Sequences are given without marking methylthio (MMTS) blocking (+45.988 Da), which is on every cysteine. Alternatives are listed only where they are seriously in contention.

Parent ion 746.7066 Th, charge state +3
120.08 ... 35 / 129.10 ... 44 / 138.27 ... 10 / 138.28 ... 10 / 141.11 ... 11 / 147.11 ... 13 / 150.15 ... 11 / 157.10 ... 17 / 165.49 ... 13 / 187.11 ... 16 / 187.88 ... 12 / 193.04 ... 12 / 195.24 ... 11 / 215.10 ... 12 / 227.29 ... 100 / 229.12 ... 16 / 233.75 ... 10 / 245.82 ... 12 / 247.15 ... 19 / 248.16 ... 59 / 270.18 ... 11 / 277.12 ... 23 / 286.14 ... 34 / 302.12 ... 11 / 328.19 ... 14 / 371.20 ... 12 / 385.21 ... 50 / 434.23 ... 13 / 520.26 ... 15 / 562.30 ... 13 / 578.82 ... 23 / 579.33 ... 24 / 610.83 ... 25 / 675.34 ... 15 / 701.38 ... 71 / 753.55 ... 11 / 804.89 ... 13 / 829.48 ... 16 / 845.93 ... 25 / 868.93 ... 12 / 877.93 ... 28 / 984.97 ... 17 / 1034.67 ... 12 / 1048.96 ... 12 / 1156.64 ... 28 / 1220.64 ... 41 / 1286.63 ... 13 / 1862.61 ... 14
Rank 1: VGLDVFEEEPFM(+15.99)KPGLADTK
Probability: 99%
Other contenders: nothing close
Calculated mass: 2237.0926 Da | Matched intensity: 69% | Backbone bonds with an ion: 12 of 19 | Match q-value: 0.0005 | Neutral mass: 2237.098 Da | Residues whose order the peaks leave open: V1-G2, F6-E8, F11-M12, P14-L16, A17-D18
Fragment matches:
120.08  immonium F
129.10  a2
147.11  y1
157.10  b2
187.11  int DV-CO
215.10  int DV
229.12  int LD
247.15  int VF
248.16  y2
270.18  b3
277.12  int FE
286.14  int GLD
328.19  int LDV
385.21  b4
434.23  y4
520.26  int PFM(+15.99)K
562.30  y10^2
578.82  y11-CH4SO^2
579.33  y11-CH4SO^2+i
610.83  y11^2
675.34  y12^2
701.38  y7
829.48  y8
845.93  y15-CH4SO^2
877.93  y15^2
984.97  y17^2
1156.64  y11-CH4SO
1220.64  y11

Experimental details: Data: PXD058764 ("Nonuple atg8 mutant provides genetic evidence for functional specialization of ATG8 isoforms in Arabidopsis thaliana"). The sample was obtained from Arabidopsis thaliana. The sample: strain: Col-0; material: seedlings, 7-day-old; extract: streptavidin pull-down of biotinylated proteins, on-bead trypsin digest. The digest was prepared with trypsin. Note that the data were acquired on Orbitrap Exploris 480 with HCD fragmentation.